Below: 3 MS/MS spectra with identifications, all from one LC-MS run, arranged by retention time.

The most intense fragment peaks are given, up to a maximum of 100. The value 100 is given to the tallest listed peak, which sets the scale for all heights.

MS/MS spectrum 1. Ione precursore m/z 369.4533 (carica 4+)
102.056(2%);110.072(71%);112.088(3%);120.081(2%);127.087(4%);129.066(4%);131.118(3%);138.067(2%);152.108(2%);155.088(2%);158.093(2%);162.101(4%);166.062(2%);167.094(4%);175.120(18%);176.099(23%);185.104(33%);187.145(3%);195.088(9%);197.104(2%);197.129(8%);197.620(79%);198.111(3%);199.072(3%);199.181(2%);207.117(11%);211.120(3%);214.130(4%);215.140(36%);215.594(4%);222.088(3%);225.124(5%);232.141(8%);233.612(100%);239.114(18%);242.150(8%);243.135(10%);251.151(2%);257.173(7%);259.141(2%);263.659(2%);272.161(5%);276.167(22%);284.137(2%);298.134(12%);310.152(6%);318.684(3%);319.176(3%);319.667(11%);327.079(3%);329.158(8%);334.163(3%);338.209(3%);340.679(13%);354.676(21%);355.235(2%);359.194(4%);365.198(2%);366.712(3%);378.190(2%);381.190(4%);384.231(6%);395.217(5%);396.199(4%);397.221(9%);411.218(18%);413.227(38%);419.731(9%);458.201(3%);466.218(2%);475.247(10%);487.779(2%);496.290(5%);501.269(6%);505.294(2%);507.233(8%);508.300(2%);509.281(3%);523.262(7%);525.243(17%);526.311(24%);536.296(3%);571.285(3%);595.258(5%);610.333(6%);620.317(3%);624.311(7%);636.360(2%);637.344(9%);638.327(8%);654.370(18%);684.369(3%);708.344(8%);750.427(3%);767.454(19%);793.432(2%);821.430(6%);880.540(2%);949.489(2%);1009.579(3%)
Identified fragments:
175.120	y1 +R
276.167	y2 +T
413.227	y3 +H
207.117	y3²⁺
526.311	y4 +I
263.659	y4²⁺
654.370	y5 +Q
767.454	y6 +L
384.231	y6²⁺
880.540	y7 +I
1009.579	y8 +E
505.294	y8²⁺
195.088	b2 +HG
176.099	b3²⁺ +R
466.218	b4 +N(+0.98)
233.612	b4²⁺
595.258	b5 +E
298.134	b5²⁺
708.344	b6 +I
354.676	b6²⁺
821.430	b7 +L
411.218	b7²⁺
949.489	b8 +Q
475.247	b8²⁺
158.093	y1-NH3
259.141	y2-NH3
395.217	y3-H2O
396.199	y3-NH3
198.111	y3-H2O²⁺
508.300	y4-H2O
509.281	y4-NH3
636.360	y5-H2O
637.344	y5-NH3
318.684	y5-H2O²⁺
319.176	y5-NH3²⁺
750.427	y6-NH3
496.290	y8-H2O²⁺
334.163	b3-NH3
167.094	a2
793.432	a7
365.198	precursor-NH3⁴⁺
211.120	int(HT-CO)
214.130	int(GR)
215.140	int(EI-CO)
225.124	int(EI-H2O)
239.114	int(HT)
242.150	int(LQ)
243.135	int(EI)
251.151	int(IH)
329.158	int(GRN(+0.98))
355.235	int(ILQ)
458.201	int(GRN(+0.98)E)
102.056	Imm-E
110.072	Imm-H
112.088	Imm-R-NH3
ID: HGRN(+0.98)EILQIHTR, probability 0.99
Modified residues: deamidation on N4 | Calculated monoisotopic mass: 1473.7801 Da | Intensity explained: 65%

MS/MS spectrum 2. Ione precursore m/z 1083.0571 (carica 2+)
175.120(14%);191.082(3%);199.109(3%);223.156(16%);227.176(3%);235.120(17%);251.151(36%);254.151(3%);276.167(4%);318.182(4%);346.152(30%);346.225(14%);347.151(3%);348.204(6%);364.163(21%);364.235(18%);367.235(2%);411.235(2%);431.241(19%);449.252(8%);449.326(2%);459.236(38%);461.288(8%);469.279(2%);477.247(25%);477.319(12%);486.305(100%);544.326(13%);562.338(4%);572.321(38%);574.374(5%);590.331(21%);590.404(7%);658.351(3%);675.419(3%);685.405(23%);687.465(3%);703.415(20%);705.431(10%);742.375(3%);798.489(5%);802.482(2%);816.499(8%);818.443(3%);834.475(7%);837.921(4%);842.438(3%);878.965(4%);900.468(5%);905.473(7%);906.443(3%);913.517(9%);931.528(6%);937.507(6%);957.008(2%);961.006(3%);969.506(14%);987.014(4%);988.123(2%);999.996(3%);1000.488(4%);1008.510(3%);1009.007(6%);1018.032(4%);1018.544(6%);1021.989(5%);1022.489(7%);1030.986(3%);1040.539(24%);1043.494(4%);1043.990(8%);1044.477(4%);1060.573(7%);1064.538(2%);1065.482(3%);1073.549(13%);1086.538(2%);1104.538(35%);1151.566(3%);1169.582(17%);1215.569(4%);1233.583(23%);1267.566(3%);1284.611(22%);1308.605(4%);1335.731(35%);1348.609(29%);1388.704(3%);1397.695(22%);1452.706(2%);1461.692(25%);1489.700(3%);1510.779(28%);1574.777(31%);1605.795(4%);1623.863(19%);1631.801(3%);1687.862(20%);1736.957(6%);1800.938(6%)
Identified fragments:
175.120	y1 +R
276.167	y2 +T
486.305	y4 +PI
906.443	y8
1104.538	y10 +PT
1233.583	y11 +E
1348.609	y12 +D
1461.692	y13 +L
1574.777	y14 +L
1687.862	y15 +I
1800.938	y16 +L
969.506	y17²⁺ +H
1018.032	y18²⁺ +P
364.163	b3 +EPH
477.247	b4 +L
590.331	b5 +I
703.415	b6 +L
816.499	b7 +L
931.528	b8 +D
1060.573	b9 +E
658.351	b12²⁺ +PTG
469.279	y4-NH3
842.438	y8-CH4SO
1040.539	y10-CH4SO
1086.538	y10-H2O
1169.582	y11-CH4SO
1215.569	y11-H2O
1284.611	y12-CH4SO
1397.695	y13-CH4SO
1510.779	y14-CH4SO
1623.863	y15-CH4SO
1736.957	y16-CH4SO
937.507	y17-CH4SO²⁺
346.152	b3-H2O
459.236	b4-H2O
572.321	b5-H2O
685.405	b6-H2O
798.489	b7-H2O
913.517	b8-H2O
199.109	a2
449.252	a4
562.338	a5
675.419	a6
1073.549	precursor-H2O²⁺
223.156	int(HL-CO)
227.176	int(LI)
235.120	int(PH)
251.151	int(HL)
348.204	int(PHL)
364.235	int(HLI)
461.288	int(PHLI)
477.319	int(HLIL)
574.374	int(PHLIL)
ID: EPHLILLDEPTGTM(+15.99)DPITR isolated at M+1, probability 0.99
Modified residues: oxidation on M14 | Calculated monoisotopic mass: 2163.0882 Da | Intensity explained: 78%

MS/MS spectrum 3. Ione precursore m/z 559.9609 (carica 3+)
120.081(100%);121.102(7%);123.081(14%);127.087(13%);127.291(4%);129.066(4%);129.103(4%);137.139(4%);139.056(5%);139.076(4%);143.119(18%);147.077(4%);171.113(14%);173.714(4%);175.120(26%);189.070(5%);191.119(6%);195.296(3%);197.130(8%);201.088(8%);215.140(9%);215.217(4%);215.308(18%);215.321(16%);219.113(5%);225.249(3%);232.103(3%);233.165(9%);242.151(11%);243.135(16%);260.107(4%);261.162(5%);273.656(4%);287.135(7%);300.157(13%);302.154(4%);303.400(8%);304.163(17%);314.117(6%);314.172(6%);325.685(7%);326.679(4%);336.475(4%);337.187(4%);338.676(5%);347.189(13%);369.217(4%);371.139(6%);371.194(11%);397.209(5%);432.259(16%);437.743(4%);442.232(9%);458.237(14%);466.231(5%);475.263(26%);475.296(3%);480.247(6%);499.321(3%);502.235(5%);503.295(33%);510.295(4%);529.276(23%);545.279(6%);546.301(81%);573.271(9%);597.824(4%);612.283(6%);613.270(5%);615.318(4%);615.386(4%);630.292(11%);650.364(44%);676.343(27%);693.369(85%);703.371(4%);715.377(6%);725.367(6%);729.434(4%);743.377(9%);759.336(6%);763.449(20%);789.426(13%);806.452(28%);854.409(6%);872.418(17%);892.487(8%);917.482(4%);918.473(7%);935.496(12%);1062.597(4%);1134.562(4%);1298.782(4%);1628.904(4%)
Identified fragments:
175.120	y1 +R
304.163	y2 +E
475.263	y3 +K(+43.01)
546.301	y4 +A
273.656	y4²⁺
693.369	y5 +F
347.189	y5²⁺
806.452	y6 +L
935.496	y7 +E
129.066	b2 +AG
242.151	b3 +L
371.194	b4 +E
442.232	b5 +A
573.271	b6 +M
630.292	b7 +G
743.377	b8 +L
872.418	b9 +E
287.135	y2-NH3
458.237	y3-NH3
529.276	y4-NH3
676.343	y5-NH3
338.676	y5-NH3²⁺
789.426	y6-NH3
917.482	y7-H2O
918.473	y7-NH3
612.283	b7-H2O
725.367	b8-H2O
854.409	b9-H2O
545.279	a6
715.377	a8
143.119	int(GL-CO)
171.113	int(GL)
189.070	int(MG)
191.119	int(FA-CO)
201.088	int(EA)
215.140	int(LE-CO)
219.113	int(FA)
233.165	int(LF-CO)
243.135	int(LE)
260.107	int(AMG)
261.162	int(LF)
300.157	int(GLE)
302.154	int(MGL)
314.172	int(LEA)
503.295	int(LFAK(+43.01))
120.081	Imm-F
ID: AGLEAMGLELFAK(+43.01)ER, probability 0.90
Modified residues: carbamylation on K13 | Calculated monoisotopic mass: 1676.8556 Da | Intensity explained: 70%

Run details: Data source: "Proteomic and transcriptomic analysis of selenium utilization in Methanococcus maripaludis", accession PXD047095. In terms of species, the sample is from Methanococcus maripaludis. Sample details: strain: JJ (DSM 2067); genome: CP026606; material: cells; medium: McSe medium. Proteolytic enzyme: trypsin. Instrument: Q Exactive; fragmentation: HCD.